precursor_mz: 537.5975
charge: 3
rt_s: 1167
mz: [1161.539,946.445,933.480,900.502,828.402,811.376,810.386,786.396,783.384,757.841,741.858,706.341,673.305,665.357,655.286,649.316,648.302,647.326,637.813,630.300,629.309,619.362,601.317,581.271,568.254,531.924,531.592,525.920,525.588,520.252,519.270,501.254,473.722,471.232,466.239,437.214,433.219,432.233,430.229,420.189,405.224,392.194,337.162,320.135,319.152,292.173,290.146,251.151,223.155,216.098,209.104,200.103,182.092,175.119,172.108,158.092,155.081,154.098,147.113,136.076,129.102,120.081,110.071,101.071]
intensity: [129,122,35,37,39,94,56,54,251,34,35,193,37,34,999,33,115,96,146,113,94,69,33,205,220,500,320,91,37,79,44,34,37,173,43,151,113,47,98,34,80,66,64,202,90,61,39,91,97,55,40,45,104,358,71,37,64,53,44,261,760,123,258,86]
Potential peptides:
* QAHISQYKSMFDR (confidence 99%)
Mods: none
Monoisotopic mass: 1609.7671 Da
Precursor mass error: +2.2 ppm
Share of listed intensity explained: 76%
Bond coverage: 11 of 12
From protein: Glycosyl hydrolase (Amuc_1120, B2UR61)
Species: Akkermansia muciniphila
Observed mass: 1609.771 Da
Residues whose order the peaks leave open: S5-Q6
Fragment annotation: a1 (101.071) | Imm-H (110.071) | Imm-F (120.081) | Imm-Y (136.076) | y1-NH3 (158.092) | a2 (172.108) | y1 (175.119) | b2-H2O (182.092) | b2 (200.103) | internal AH (209.104) | internal SQ (216.098) | internal HI-CO (223.155) | internal HI (251.151) | y2 (290.146) | b3-H2O (319.152) | b3-NH3 (320.135) | b3 (337.162) | y6^2 (392.194) | y3-NH3 (420.189) | b4-H2O (432.233) | b4-NH3 (433.219) | y3 (437.214) | internal HISQ (466.239) | y11^3 (471.232) | y7^2 (473.722) | b5-H2O (519.270) | b5-NH3 (520.252) | parent-H2O^3 (531.592) | parent-NH3^3 (531.924) | y4 (568.254) | y9^2 (581.271) | y10^2 (637.813) | b6-H2O (647.326) | y5 (655.286) | y11^2 (706.341) | y12^2 (741.858) | y6 (783.384) | b7-H2O (810.386) | b7-NH3 (811.376) | b7 (828.402) | y7 (946.445) | y9 (1161.539)

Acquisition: Organism(s): Akkermansia muciniphila ATCC BAA-835. The peptides come from proteins digested with trypsin. Mass spectrometer Orbitrap Exploris 480, fragmentation HCD.